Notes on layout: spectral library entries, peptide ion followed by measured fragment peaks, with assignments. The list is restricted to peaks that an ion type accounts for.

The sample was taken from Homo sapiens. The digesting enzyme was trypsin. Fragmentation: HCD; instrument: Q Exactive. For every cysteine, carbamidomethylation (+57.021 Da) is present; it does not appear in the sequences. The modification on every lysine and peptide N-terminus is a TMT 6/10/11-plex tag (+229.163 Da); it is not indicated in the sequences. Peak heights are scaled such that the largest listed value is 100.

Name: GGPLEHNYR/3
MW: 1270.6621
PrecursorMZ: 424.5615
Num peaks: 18
136.076 6 immonium Y
158.092 18 y1-NH3+
175.119 53 y1+
230.170 24 whole tag
252.110 6 internal-HN
287.192 10 b1+
295.145 8 y4++
316.218 12 a2+
338.182 7 y2+
344.213 100 b2+
435.198 7 y3-NH3+
452.225 25 y3+
526.355 26 a4+
554.350 22 b4+
589.285 22 y4+
655.396 7 a5+
683.391 11 b5+
718.326 11 y5+
Posterior probability: 0.99

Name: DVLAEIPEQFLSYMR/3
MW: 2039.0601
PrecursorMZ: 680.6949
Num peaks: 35
120.081 7 immonium F
136.076 4 immonium Y
158.093 3 y1-NH3+
175.119 14 y1+
199.108 21 internal-PE-CO
201.088 4 internal-AE
227.103 20 internal-PE
230.171 8 whole tag
240.098 3 internal-EQ-H2O
258.109 4 internal-EQ
289.134 8 y2-NH3+
306.160 4 y2+
345.198 26 b1+
355.162 22 internal-PEQ
416.272 13 a2+
444.267 37 b2+
452.197 3 y3-NH3+
469.224 6 y3+
502.231 5 internal-PEQF
529.356 6 a3+
556.256 15 y4+
557.351 50 b3+
600.394 5 a4+
628.388 58 b4+
669.341 15 y5+
729.437 19 a5+
757.432 100 b5+
816.410 18 y6+
842.520 3 a6+
870.516 15 b6+
927.445 7 y7-NH3+
944.469 19 y7+
1055.501 3 y8-H2O+
1073.512 13 y8+
1170.564 26 y9+
Posterior probability: 0.99